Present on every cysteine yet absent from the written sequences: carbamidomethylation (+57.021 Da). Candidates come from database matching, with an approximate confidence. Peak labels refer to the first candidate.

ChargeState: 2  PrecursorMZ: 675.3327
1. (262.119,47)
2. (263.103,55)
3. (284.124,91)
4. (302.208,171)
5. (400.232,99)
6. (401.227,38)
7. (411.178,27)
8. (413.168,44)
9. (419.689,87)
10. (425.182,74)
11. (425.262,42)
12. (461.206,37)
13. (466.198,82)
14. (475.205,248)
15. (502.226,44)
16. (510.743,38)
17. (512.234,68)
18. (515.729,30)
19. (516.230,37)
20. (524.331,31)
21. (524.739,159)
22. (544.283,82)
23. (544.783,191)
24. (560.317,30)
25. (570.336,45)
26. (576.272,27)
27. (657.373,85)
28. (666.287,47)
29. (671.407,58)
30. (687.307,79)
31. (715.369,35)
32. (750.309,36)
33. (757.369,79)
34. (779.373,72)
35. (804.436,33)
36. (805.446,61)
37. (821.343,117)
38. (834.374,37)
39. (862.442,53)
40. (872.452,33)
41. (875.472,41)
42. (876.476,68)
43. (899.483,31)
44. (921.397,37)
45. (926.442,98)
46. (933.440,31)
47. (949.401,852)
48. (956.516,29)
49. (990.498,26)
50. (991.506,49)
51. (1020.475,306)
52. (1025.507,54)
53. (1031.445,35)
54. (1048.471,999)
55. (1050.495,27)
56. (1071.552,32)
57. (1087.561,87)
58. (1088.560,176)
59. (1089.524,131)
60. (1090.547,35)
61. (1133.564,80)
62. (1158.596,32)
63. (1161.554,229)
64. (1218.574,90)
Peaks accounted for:
| m/z | ion |
|---|---|
| 263.103 | b2 |
| 302.208 | y3 |
| 411.178 | b7++ |
| 466.198 | b8-H2O++ |
| 475.205 | b8++ |
| 515.729 | b9-H2O++ |
| 516.230 | b9-NH3++ |
| 524.739 | b9++ |
| 750.309 | b6 |
| 821.343 | b7 |
| 949.401 | b8 |
| 1020.475 | a9 |
| 1031.445 | b9-NH3 |
| 1048.471 | b9 |
| 1133.564 | a10 |
| 1161.554 | b10 |
| 1218.574 | b11 |
Possible identities:
  DFTDRDAQVLGL | probable, 90%
Modifications: none
Molecular formula: C58H92N16O21
Mass error: -8.5 ppm
Explained intensity: 56%
Cleavages seen: 7 of 11
Protein: Alkyl hydroperoxide reductase C (ahpC, Q1DC07)
Species: Myxococcus xanthus
Neutral mass: 1348.651 Da
Residues whose order the peaks leave open: D1-F2, T3-D6

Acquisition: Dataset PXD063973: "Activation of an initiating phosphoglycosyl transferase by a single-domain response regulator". Species of origin: Myxococcus xanthus DK 1622. Recorded for this sample: strain: DK1622 background; material: cells. The digestion used trypsin. Peptides were fragmented with HCD and the spectra were recorded on Orbitrap Exploris 480.